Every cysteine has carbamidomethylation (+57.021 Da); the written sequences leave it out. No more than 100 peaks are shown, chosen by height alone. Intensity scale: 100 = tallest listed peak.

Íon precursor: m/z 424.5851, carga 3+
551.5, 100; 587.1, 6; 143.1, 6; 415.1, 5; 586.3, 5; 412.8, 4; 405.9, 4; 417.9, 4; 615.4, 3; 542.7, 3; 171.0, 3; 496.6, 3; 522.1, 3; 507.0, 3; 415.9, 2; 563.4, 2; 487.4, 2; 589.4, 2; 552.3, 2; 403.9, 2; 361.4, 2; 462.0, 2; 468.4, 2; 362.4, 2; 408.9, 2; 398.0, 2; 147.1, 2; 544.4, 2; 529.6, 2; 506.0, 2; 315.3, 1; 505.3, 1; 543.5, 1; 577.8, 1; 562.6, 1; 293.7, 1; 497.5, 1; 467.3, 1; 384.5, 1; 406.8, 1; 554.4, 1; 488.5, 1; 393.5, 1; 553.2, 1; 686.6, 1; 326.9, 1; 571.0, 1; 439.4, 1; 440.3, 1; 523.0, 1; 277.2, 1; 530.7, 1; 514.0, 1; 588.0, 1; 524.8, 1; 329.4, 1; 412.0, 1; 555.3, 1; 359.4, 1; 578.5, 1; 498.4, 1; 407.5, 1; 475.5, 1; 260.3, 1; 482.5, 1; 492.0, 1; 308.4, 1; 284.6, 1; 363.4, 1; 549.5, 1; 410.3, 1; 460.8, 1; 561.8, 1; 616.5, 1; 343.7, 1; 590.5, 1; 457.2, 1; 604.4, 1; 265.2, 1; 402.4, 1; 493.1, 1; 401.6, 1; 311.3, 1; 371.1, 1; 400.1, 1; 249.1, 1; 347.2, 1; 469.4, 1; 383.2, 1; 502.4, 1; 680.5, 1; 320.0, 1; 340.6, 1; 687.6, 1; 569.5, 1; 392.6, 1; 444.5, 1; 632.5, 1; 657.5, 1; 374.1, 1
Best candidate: GIGRTTAQQVLK (99%)
Mods: none; Formula: C54H98N18O17; Precursor error: -1.8 ppm; Intensity explained: 53%; Bond coverage: 6 of 11; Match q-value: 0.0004; Source protein: Small ribosomal subunit protein uS13 (rpsM, P20282); Residues: 24-35; Organism: Bacillus subtilis; Precursor neutral mass: 1270.733 Da; Specificity: one end was not made by the enzyme; Stretches of unproven order: G1-I2, G3-T6, Q9-V10
Assignments: 143.1 [a2], 171.0 [b2], 487.4 [y4], 507.0 [b10^2], 551.5 [y10^2], 563.4 [b11^2], 586.3 [b6], 615.4 [y5], 616.5 [y5 isotope]

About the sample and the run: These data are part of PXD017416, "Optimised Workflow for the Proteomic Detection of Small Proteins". Sample from Bacillus subtilis subsp. subtilis str. 168. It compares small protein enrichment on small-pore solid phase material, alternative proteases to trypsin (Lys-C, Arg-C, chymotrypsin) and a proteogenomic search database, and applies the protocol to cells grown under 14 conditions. The sample: strain: 168 trp+; material: cells (intracellular proteins); extract: Lys-C digest; method: LTQ Orbitrap Elite, CID. The proteins were cleaved with trypsin. Precursor fragmentation: CID. Fragment masses are of low resolution, good to about 0.5 m/z.